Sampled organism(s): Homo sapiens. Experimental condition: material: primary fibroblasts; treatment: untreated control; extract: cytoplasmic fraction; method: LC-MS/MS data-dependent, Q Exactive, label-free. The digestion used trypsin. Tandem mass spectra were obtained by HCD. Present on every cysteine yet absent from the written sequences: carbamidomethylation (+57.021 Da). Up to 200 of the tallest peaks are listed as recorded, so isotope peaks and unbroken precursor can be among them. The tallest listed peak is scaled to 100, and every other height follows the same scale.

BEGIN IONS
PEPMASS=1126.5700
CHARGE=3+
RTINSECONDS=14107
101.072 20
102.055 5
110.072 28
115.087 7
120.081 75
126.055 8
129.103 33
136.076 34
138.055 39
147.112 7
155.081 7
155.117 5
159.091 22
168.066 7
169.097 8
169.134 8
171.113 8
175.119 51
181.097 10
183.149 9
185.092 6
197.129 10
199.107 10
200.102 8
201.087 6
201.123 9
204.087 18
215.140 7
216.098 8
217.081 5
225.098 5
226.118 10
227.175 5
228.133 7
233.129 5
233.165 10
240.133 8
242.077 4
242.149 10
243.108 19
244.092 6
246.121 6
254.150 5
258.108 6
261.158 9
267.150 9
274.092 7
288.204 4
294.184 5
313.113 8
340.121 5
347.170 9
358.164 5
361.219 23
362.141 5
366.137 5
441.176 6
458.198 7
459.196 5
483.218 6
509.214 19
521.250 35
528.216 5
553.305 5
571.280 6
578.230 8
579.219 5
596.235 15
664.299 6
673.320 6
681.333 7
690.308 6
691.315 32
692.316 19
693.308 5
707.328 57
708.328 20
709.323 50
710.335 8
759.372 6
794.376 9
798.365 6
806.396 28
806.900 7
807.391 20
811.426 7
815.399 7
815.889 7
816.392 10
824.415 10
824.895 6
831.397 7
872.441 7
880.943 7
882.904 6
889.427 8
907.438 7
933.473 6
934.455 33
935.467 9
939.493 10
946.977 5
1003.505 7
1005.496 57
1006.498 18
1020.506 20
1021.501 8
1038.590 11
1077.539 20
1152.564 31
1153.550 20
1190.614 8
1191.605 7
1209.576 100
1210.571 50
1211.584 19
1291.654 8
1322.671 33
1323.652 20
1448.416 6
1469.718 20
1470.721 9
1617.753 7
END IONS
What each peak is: y1 175.12, y3 361.22, y4 521.25, y5 707.33, y6 806.40, y7 934.46, y8 1005.50, y9 1152.56, y10 1209.58, y11 1322.67, y12 1469.72, b3 243.11, b5 509.21, b6 596.24, b7 709.32, b9 907.44, b10 1020.51, b11 1077.54, b12 1190.61, b13 1291.65, b16++ 824.42, b17++ 880.94, y5-NH3 690.31, b3-H2O 225.10, b6-H2O 578.23, b6-NH3 579.22, b7-H2O 691.32, b9-H2O 889.43, b16-H2O++ 815.40, b16-NH3++ 815.89, b17-NH3++ 872.44, a7 681.33, int. LG 171.11, int. PT-H2O 181.10, int. TL-H2O 197.13, int. PT 199.11, int. AQ 200.10, int. AE 201.09, int. SL 201.12, int. TL 215.14, int. TN 216.10, int. QV 228.13, int. LF-CO 233.17, int. QL 242.15, int. GAE 258.11, int. LF 261.16, int. FAQ 347.17, int. TNNQ 458.20, imm. Q 101.07, imm. E 102.06, imm. H 110.07, imm. F 120.08, imm. W 159.09, b7-H2O isotope 692.32, y5 isotope 708.33, b16-NH3++ isotope 816.39, y8 isotope 1006.50, b10 isotope 1021.50, y10 isotope 1210.57, y10 2nd isotope 1211.58, y12 isotope 1470.72
Shortlist:
* NGAEHSLPTLGLTNNQLFFLGFAQVWCSVR isolated at M+1, 90%
Chemical formula: C153H230N42O43S; Observed mass: 3376.688 Da (M+1 peak); Order taken from the database: N1-A3, E4-H5, P8-T9, N14-Q16, S28-V29